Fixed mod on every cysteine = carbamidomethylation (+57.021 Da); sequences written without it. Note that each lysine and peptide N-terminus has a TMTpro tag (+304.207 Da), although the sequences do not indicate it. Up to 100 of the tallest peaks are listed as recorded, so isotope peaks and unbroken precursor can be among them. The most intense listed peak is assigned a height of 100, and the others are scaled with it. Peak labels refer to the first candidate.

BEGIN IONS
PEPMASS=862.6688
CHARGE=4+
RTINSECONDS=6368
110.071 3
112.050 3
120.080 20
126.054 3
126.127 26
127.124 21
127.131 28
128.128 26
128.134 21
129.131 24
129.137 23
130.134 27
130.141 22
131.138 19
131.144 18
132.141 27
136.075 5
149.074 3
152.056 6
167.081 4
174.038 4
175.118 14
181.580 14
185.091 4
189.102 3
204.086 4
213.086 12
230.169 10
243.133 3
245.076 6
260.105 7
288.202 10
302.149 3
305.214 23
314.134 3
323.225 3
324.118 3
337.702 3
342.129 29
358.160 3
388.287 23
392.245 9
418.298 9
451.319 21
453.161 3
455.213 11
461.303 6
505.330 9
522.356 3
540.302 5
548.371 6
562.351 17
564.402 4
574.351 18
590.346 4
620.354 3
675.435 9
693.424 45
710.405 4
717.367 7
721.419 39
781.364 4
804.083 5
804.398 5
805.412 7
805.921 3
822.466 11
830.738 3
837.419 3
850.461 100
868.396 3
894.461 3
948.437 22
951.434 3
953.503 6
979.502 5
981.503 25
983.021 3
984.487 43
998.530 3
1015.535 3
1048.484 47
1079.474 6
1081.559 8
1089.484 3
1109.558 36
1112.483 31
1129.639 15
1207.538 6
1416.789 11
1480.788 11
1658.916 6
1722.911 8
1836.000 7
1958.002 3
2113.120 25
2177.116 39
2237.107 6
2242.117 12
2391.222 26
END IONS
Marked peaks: y_1 175.118 | y_6 781.364 | y_7 868.396 | y_9 1112.483 | y_11²⁺ 837.419 | b_1 392.245 | b_2 505.330 | b_5 948.437 | b_6 1079.474 | b_7 1207.538 | y_6-CH4SO 717.367 | y_7-CH4SO 804.398 | y_8-CH4SO 951.434 | y_9-CH4SO 1048.484 | y_10-CH4SO 1480.788 | y_11-CH4SO²⁺ 805.412 | y_12-CH4SO 1722.911 | y_13-CH4SO 1836.000 | y_16-CH4SO 2177.116 | b_3-H3PO4 574.351 | b_4-H3PO4 721.419 | b_5-H3PO4 850.461 | b_6-H3PO4 981.503 | b_7-H3PO4 1109.558 | int PDE-H2O 324.118 | int PDE 342.129 | int DEL 358.160 | int PDEL 455.213 | int LEK 675.435 | imm F 120.080 | imm Y 136.075 | intact tag 305.214 | reporter ion 126.127 | reporter ion 127.124 | reporter ion 127.131 | reporter ion 128.128 | reporter ion 128.134 | reporter ion 129.131 | reporter ion 129.137 | reporter ion 130.134 | reporter ion 130.141 | reporter ion 131.138 | reporter ion 131.144 | reporter ion 132.141 | y_11-CH4SO²⁺ 13C 805.921
Potential peptides:
* SLS[Phospho]FEMQPDELLEKPM[Oxidation]SPM[Oxidation]QYAR (99%)
Modified residues: phosphorylation on S3, oxidation on M16 and oxidation on M19; Formula: C135[13C]14H238N31[15N]4O49PS3; Monoisotopic mass: 3446.6458 Da; Share of listed intensity explained: 65%; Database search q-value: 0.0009; Protein: Influenza virus NS1A-binding protein homolog (Ivns1abp, Q920Q8); Location: 336-358; Residues whose order the peaks leave open: S3-E5, P8-L12, E13-K14, P15-M16, P18-A22

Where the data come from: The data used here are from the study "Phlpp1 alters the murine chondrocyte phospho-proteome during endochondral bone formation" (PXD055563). Origin (species): Mus musculus. The sample: material: chondrocytes; extract: phosphopeptide enriched (Fe-NTA); fraction: 01. The sample was digested using trypsin. The instrument used was Orbitrap Fusion Lumos.